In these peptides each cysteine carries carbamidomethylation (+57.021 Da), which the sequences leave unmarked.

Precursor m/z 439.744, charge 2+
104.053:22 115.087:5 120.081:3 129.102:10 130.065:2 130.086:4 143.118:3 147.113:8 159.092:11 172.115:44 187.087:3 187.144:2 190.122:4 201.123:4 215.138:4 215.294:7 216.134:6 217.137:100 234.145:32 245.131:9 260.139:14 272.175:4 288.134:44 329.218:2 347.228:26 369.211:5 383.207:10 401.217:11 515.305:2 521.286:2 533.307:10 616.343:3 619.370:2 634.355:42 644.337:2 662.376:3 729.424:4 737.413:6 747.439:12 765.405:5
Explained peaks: 147.113 -> y1+, 234.145 -> y2+, 347.228 -> y3+, 533.307 -> y4+, 634.355 -> y5+, 747.439 -> y6+, 245.131 -> b2+, 129.102 -> y1-H2O+, 130.086 -> y1-NH3+, 216.134 -> y2-H2O+, 329.218 -> y3-H2O+, 616.343 -> y5-H2O+, 729.424 -> y6-H2O+, 217.137 -> a2+, 187.144 -> internal IT-CO, 201.123 -> internal IS, 215.138 -> internal IT, 260.139 -> internal TW-CO, 288.134 -> internal TW, 383.207 -> internal ITW-H2O, 401.217 -> internal ITW, 104.053 -> immonium M, 159.092 -> immonium W
Candidate: MITWISK
Estimated probability: 99%
PTMs: none
Calculated mass: 877.4732 Da
Intensity explained: 79%
Backbone bonds with an ion: 6 of 6
Residues the ladder does not order: none

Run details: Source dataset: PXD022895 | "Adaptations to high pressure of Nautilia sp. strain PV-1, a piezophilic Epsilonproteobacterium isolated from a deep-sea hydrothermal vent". Origin (species): Nautilia sp. PV-1. The sample: strain: PV-1; material: cells; genome: NZ_CP026530. Proteolysis was carried out with trypsin. What were the spectra measured on? Q Exactive HF.